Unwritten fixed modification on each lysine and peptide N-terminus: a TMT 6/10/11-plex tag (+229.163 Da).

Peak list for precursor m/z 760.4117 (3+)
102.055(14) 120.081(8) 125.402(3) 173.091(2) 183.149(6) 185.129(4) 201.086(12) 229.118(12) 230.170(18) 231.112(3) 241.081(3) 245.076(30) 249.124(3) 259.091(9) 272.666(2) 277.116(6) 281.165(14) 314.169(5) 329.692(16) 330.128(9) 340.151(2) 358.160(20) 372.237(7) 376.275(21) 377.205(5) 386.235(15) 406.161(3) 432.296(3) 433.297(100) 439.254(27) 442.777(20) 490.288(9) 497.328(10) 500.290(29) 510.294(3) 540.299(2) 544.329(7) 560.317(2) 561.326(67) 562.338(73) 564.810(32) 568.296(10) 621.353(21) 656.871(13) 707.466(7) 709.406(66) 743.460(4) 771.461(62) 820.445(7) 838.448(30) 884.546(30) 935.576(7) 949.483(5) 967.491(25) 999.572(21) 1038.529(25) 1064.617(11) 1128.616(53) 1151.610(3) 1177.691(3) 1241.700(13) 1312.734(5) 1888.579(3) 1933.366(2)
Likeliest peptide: M[Oxidation]IAPILDEIAEEFEGK - 0.90
Modifications: oxidation on M1; Chemical formula: C97[13C]8H169N19[15N]2O32S; Theoretical neutral mass: 2278.2172 Da; Intensity explained: 81%; Bonds covered: 14 of 15; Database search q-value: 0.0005; Neutral mass: 2278.213 Da; Residues the ladder does not order: P4-I5
Fragment ions:
102.055(14) [Imm-E] 120.081(8) [Imm-F] 125.402(3) [?] 173.091(2) [internal-AE-CO] 183.149(6) [?] 185.129(4) [internal-IA] 201.086(12) [internal-AE] 229.118(12) [internal-LD] 230.170(18) [tag ion] 231.112(3) [?] 241.081(3) [internal-EE-H2O] 245.076(30) [internal-DE] 249.124(3) [internal-EF-CO] 259.091(9) [internal-EE] 272.666(2) [y3-H2O²⁺] 277.116(6) [internal-EF] 281.165(14) [?] 314.169(5) [internal-EIA] 329.692(16) [?] 330.128(9) [internal-AEE] 340.151(2) [internal-LDE-H2O] 358.160(20) [internal-LDE] 372.237(7) [?] 376.275(21) [y1] 377.205(5) [b1] 386.235(15) [?] 406.161(3) [internal-EEF] 432.296(3) [?] 433.297(100) [y2] 439.254(27) [internal-PILD] 442.777(20) [?] 490.288(9) [b2] 497.328(10) [b3-CH4SO] 500.290(29) [?] 510.294(3) [?] 540.299(2) [?] 544.329(7) [y3-H2O] 560.317(2) [?] 561.326(67) [b3] 562.338(73) [y3] 564.810(32) [?] 568.296(10) [internal-PILDE] 621.353(21) [?] 656.871(13) [?] 707.466(7) [b5-CH4SO] 709.406(66) [y4] 743.460(4) [?] 771.461(62) [b5] 820.445(7) [y5-H2O] 838.448(30) [y5] 884.546(30) [b6] 935.576(7) [b7-CH4SO] 949.483(5) [y6-H2O] 967.491(25) [y6] 999.572(21) [b7] 1038.529(25) [y7] 1064.617(11) [b8-CH4SO] 1128.616(53) [b8] 1151.610(3) [y8] 1177.691(3) [?] 1241.700(13) [b9] 1312.734(5) [b10] 1888.579(3) [?] 1933.366(2) [?]

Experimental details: For digestion, trypsin was used. Fragment ions were generated by HCD.